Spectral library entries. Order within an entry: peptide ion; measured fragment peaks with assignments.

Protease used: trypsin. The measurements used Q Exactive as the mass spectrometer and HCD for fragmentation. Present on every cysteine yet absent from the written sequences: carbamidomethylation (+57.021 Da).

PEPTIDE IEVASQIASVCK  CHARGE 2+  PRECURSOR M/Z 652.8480
#1 110.071 | 0.10
#2 120.081 | 0.26
#3 136.076 | 0.24
#4 148.158 | 0.08
#5 163.112 | 0.11
#6 173.129 | 0.22
#7 175.420 | 0.08
#8 178.053 | 0.16
#9 210.026 | 0.72
#10 211.010 | 1.00
#11 212.596 | 0.08
#12 215.139 | 0.32 "a2"
#13 243.134 | 0.66 "b2"
#14 246.081 | 0.21
#15 307.144 | 0.14 "y2"
#16 327.916 | 0.10
#17 343.032 | 0.08
#18 417.614 | 0.10
#19 493.245 | 0.16 "y4"
#20 547.295 | 0.10
#21 564.287 | 0.13 "y5"
#22 580.320 | 0.19
#23 581.331 | 0.11
#24 677.373 | 0.14 "y6"
#25 832.413 | 0.11
#26 884.453 | 0.13
#27 892.452 | 0.25 "y8"
#28 963.478 | 0.27 "y9"
#29 1062.548 | 0.20 "y10"
Assignment confidence: 99%

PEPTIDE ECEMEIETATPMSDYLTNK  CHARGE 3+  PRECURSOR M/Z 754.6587
#1 102.055 | 0.29 "a1"
#2 104.053 | 0.08 "imm. M"
#3 129.066 | 0.24
#4 129.102 | 0.20 "y1-H2O"
#5 136.076 | 0.10 "imm. Y"
#6 147.113 | 0.11 "y1"
#7 153.103 | 0.13
#8 163.111 | 0.25
#9 167.082 | 0.09
#10 171.113 | 0.17
#11 173.093 | 0.14 "y3-NH3²⁺"
#12 195.076 | 0.11
#13 201.106 | 0.19 "int PM-CO"
#14 210.027 | 0.08
#15 213.087 | 0.18
#16 229.100 | 0.14 "int PM"
#17 243.135 | 0.09 "int EI"
#18 244.074 | 0.13
#19 256.129 | 0.09
#20 261.091 | 0.20 "int EM"
#21 261.156 | 0.17 "y2"
#22 272.069 | 0.24 "b2-H2O"
#23 290.081 | 0.16 "b2"
#24 310.102 | 0.12
#25 326.173 | 0.10
#26 327.167 | 0.15
#27 362.204 | 0.20 "y3"
#28 401.111 | 0.42 "b3-H2O"
#29 419.123 | 0.13 "b3"
#30 431.160 | 0.18 "int PMSD"
#31 440.250 | 0.08
#32 475.288 | 0.14 "y4"
#33 489.279 | 0.10
#34 490.280 | 0.12
#35 502.688 | 0.13
#36 532.153 | 0.11 "b4-H2O"
#37 534.757 | 0.33 "y9²⁺"
#38 550.163 | 0.11 "b4"
#39 590.327 | 0.16
#40 619.860 | 0.31
#41 638.352 | 0.23 "y5"
#42 661.193 | 0.24 "b5-H2O"
#43 679.202 | 0.25 "b5"
#44 703.406 | 0.15
#45 704.412 | 0.16
#46 774.273 | 0.08 "b6-H2O"
#47 790.346 | 0.08
#48 792.289 | 0.18 "b6"
#49 799.469 | 0.69
#50 802.472 | 0.10
#51 803.466 | 0.10
#52 804.481 | 0.10
#53 840.412 | 0.46 "y7"
#54 912.544 | 0.17
#55 921.326 | 0.12 "b7"
#56 971.450 | 0.24 "y8"
#57 1004.357 | 0.12
#58 1040.607 | 0.19
#59 1051.482 | 0.10 "y9-NH3"
#60 1068.504 | 1.00 "y9"
#61 1141.641 | 0.10
#62 1169.536 | 0.13
#63 1238.705 | 0.26
#64 1346.584 | 0.10
Assignment confidence: 99%

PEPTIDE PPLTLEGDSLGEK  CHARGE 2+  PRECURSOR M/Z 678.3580
#1 101.071 | 0.19
#2 102.055 | 0.25 "imm. E"
#3 105.972 | 0.18
#4 110.072 | 0.35
#5 119.457 | 0.18
#6 120.081 | 0.66
#7 126.055 | 0.25
#8 129.103 | 0.83 "y1-H2O"
#9 130.087 | 0.23 "y1-NH3"
#10 136.076 | 0.37
#11 147.113 | 0.69 "y1"
#12 163.112 | 0.22
#13 178.053 | 0.25
#14 183.149 | 0.84 "int PL-CO"
#15 207.115 | 0.23
#16 210.026 | 0.58
#17 211.144 | 0.42 "int PL"
#18 215.140 | 0.26 "int LT"
#19 308.198 | 0.20 "b3"
#20 312.195 | 0.26
#21 333.177 | 0.40 "y3"
#22 345.144 | 0.19
#23 432.240 | 0.20
#24 444.023 | 0.34
#25 446.258 | 0.23 "y4"
#26 533.295 | 0.33 "y5"
#27 536.293 | 0.22
#28 620.826 | 0.33 "y12-H2O²⁺"
#29 629.830 | 0.47 "y12²⁺"
#30 705.342 | 0.49 "y7"
#31 823.438 | 0.32
#32 834.387 | 0.68 "y8"
#33 910.458 | 0.30 "b9"
#34 947.465 | 0.43 "y9"
#35 1048.522 | 1.00 "y10"
#36 1049.511 | 0.30
#37 1161.597 | 0.47 "y11"
#38 1258.660 | 0.45 "y12"
#39 1259.616 | 0.24
Assignment confidence: 99%

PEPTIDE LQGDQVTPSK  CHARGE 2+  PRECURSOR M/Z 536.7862
#1 129.103 | 0.31 "y1-H2O"
#2 130.086 | 0.10 "y1-NH3"
#3 131.118 | 0.56
#4 133.165 | 0.07
#5 147.113 | 0.35 "y1"
#6 165.070 | 0.11
#7 185.092 | 0.08 "int PS"
#8 199.108 | 0.08 "int TP"
#9 204.964 | 0.07
#10 208.097 | 0.08
#11 210.026 | 0.31
#12 225.125 | 0.15 "b2-NH3"
#13 233.166 | 0.20
#14 234.145 | 0.23 "y2"
#15 242.151 | 0.32 "b2"
#16 254.749 | 0.08
#17 258.146 | 0.22
#18 261.160 | 0.20
#19 276.102 | 0.15
#20 276.156 | 0.27
#21 301.115 | 0.14 "int QGD"
#22 331.198 | 0.98 "y3"
#23 412.148 | 0.10
#24 423.222 | 0.19
#25 432.246 | 0.43 "y4"
#26 463.216 | 0.13
#27 471.240 | 0.19 "y9-H2O²⁺"
#28 483.225 | 0.11
#29 531.318 | 0.08 "y5"
#30 586.390 | 0.11
#31 659.376 | 0.10 "y6"
#32 831.419 | 1.00 "y8"
#33 942.450 | 0.28 "y9-NH3"
#34 959.461 | 0.07
Assignment confidence: 99%

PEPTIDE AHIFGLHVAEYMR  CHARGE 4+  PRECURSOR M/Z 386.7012
#1 102.056 | 0.20 "imm. E"
#2 103.022 | 0.28
#3 104.053 | 0.14 "imm. M"
#4 110.072 | 0.91 "imm. H"
#5 113.060 | 0.20
#6 115.022 | 0.08
#7 116.071 | 0.07
#8 119.049 | 0.10
#9 120.081 | 0.31 "imm. F"
#10 129.102 | 0.12
#11 132.102 | 0.10
#12 133.086 | 0.08
#13 136.076 | 1.00 "imm. Y"
#14 139.076 | 0.09
#15 142.032 | 0.45
#16 157.086 | 0.13
#17 158.092 | 0.12 "y1-NH3"
#18 160.043 | 0.35
#19 163.111 | 0.12
#20 166.061 | 0.08
#21 167.082 | 0.19
#22 174.069 | 0.08
#23 175.119 | 0.86 "y1"
#24 176.020 | 0.43
#25 178.054 | 0.08
#26 181.108 | 0.11 "a2"
#27 187.025 | 0.20
#28 192.015 | 0.10
#29 192.077 | 0.14
#30 192.998 | 0.43
#31 195.123 | 0.46
#32 199.180 | 0.10
#33 205.035 | 0.10
#34 209.103 | 0.52 "b2"
#35 209.138 | 0.07
#36 214.100 | 0.10
#37 221.134 | 0.07
#38 233.041 | 0.22
#39 251.150 | 0.08 "int HI"
#40 278.033 | 0.11
#41 288.203 | 0.32
#42 289.132 | 0.10 "y2-NH3"
#43 290.162 | 0.07
#44 306.159 | 0.92 "y2"
#45 308.169 | 0.09 "int GLH"
#46 322.186 | 0.22 "b3"
#47 352.015 | 0.09
#48 369.041 | 0.12
#49 374.716 | 0.13
#50 378.233 | 0.65
#51 388.714 | 0.76 "b7²⁺"
#52 401.286 | 0.28
#53 438.247 | 0.16 "b8²⁺"
#54 469.220 | 0.27 "y3"
#55 473.767 | 0.12 "b9²⁺"
#56 514.373 | 0.40
#57 526.275 | 0.09 "b5"
#58 568.327 | 0.07
#59 580.259 | 0.09 "y4-H2O"
#60 589.345 | 0.08
#61 611.368 | 0.08 "a6"
#62 639.360 | 0.37 "b6"
#63 660.385 | 0.10
#64 776.416 | 0.12 "b7"
Assignment confidence: 99%

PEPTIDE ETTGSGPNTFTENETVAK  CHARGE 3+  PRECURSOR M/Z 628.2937
#1 102.055 | 0.12 "a1"
#2 110.072 | 0.14
#3 120.081 | 1.00 "imm. F"
#4 129.103 | 0.43 "y1-H2O"
#5 136.076 | 0.14
#6 140.071 | 0.18
#7 147.113 | 0.20 "y1"
#8 152.427 | 0.07
#9 178.052 | 0.35
#10 185.092 | 0.26
#11 195.076 | 0.12
#12 203.103 | 0.13 "a2"
#13 210.025 | 0.89
#14 212.041 | 0.11
#15 212.103 | 0.17 "int PN"
#16 213.087 | 0.14 "b2-H2O"
#17 218.150 | 0.21 "y2"
#18 223.107 | 0.26
#19 231.098 | 0.08 "b2"
#20 251.103 | 0.08
#21 296.124 | 0.11
#22 313.147 | 0.08
#23 317.221 | 0.09 "y3"
#24 328.194 | 0.08
#25 334.147 | 0.09
#26 353.145 | 0.09
#27 396.167 | 0.09
#28 418.268 | 0.10 "y4"
#29 431.265 | 0.08
#30 496.213 | 0.11
#31 497.200 | 0.08
#32 564.301 | 0.09
#33 573.193 | 0.09
#34 661.348 | 0.30 "y6"
#35 692.290 | 0.09
#36 790.394 | 0.26 "y7"
#37 828.344 | 0.08 "b9-NH3"
#38 835.421 | 0.11
#39 836.446 | 0.13
#40 891.443 | 0.62 "y8"
#41 1005.407 | 0.13
#42 1038.506 | 0.21 "y9"
#43 1128.549 | 0.10
Assignment confidence: 99%